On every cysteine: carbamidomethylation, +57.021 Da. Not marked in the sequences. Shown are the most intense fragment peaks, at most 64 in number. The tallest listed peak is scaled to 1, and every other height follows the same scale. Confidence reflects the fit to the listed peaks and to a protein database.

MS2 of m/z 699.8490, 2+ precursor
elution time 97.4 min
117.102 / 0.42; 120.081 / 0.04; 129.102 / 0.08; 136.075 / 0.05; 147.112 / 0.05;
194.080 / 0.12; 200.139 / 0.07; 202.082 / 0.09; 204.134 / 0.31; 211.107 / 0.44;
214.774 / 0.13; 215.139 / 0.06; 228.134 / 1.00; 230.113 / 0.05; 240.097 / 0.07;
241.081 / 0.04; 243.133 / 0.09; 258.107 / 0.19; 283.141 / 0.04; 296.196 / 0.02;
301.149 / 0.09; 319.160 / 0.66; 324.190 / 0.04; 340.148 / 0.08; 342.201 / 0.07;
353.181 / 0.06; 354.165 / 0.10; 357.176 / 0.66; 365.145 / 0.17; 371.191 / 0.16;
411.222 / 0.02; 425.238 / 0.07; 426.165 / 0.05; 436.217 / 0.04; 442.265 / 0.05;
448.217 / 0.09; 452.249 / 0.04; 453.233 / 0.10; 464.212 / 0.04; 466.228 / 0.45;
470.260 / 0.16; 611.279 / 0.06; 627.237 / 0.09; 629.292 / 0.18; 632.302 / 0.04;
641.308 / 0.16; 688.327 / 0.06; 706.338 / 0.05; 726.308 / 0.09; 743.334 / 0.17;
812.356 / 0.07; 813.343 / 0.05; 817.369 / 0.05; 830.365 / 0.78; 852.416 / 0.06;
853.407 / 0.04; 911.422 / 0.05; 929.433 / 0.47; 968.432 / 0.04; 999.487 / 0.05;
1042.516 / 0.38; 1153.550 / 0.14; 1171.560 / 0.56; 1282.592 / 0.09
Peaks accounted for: 147.11 y1, 204.13 y2, 319.16 y3, 466.23 y4, 629.29 y5, 743.33 y6, 830.37 y7, 929.43 y8, 1042.52 y9, 1171.56 y10, 228.13 b2, 357.18 b3, 470.26 b4, 129.10 y1-H2O, 301.15 y3-H2O, 448.22 y4-H2O, 726.31 y6-NH3, 812.36 y7-H2O, 813.34 y7-NH3, 911.42 y8-H2O, 1153.55 y10-H2O, 1282.59 y11-NH3, 641.31 y11-H2O(2+), 211.11 b2-NH3, 340.15 b3-NH3, 452.25 b4-H2O, 453.23 b4-NH3, 200.14 a2, 442.27 a4, 202.08 internal SN, 215.14 internal EL-CO, 230.11 internal QE-CO, 240.10 internal QE-H2O, 243.13 internal EL, 258.11 internal QE, 324.19 internal ELV-H2O, 342.20 internal ELV, 353.18 internal QEL-H2O, 365.15 internal SNY, 371.19 internal QEL, 426.17 internal YFN(+0.98), 464.21 internal VSNY, 120.08 immonium F, 136.08 immonium Y
Sequence: VQELVSNYFN(+0.98)GK
Match confidence: 0.99
Modifications: deamidation on N10
Calculated monoisotopic mass: 1397.6827 Da
Intensity explained: 85%
Backbone bonds with an ion: 10 of 11
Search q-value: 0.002
Source protein: Chaperone protein DnaK (dnaK, B9L8Z0)
Location: 343-354
Observed mass: 1397.683 Da
Order not fixed by the main ion series: V1-Q2

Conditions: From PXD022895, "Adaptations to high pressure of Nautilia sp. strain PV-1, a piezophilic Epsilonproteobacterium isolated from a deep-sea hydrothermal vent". The sample comes from Nautilia sp. PV-1. The protein sample was treated with trypsin for digestion. Tandem mass spectra were obtained on Q Exactive HF.